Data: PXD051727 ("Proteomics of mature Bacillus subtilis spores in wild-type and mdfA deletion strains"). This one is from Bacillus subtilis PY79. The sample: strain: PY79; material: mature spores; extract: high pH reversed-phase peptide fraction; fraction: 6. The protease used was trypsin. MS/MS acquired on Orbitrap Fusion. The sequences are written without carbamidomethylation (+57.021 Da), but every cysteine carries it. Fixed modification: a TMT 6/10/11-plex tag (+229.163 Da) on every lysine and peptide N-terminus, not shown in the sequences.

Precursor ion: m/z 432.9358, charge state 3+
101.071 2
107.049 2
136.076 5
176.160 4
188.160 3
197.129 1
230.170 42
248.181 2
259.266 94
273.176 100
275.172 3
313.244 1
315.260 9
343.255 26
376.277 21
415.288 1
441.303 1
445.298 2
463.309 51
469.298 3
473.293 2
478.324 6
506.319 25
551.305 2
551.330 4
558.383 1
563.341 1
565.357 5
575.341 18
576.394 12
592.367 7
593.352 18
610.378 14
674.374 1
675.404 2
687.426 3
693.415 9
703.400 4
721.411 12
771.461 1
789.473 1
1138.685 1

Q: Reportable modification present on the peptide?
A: Modifications to report: none.

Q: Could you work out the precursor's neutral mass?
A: Result 1295.786 Da; calc: (m/z − 1.00728) × 3.

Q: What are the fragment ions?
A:
m/z 376.28: y1 +K
m/z 463.31: y2 +S
m/z 576.39: y3 +L
m/z 343.26: b1 +L
m/z 506.32: b2 +Y
m/z 593.35: b3 +S
m/z 721.41: b4 +Q
m/z 445.30: y2-H2O
m/z 558.38: y3-H2O
m/z 687.43: y4-NH3
m/z 575.34: b3-H2O
m/z 703.40: b4-H2O
m/z 315.26: a1
m/z 478.32: a2
m/z 565.36: a3
m/z 693.42: a4
m/z 101.07: immonium Q
m/z 136.08: immonium Y
m/z 230.17: intact tag

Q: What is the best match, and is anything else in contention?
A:
#1 LYSQLSK [99%]

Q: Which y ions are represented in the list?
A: y1, y2 and y3.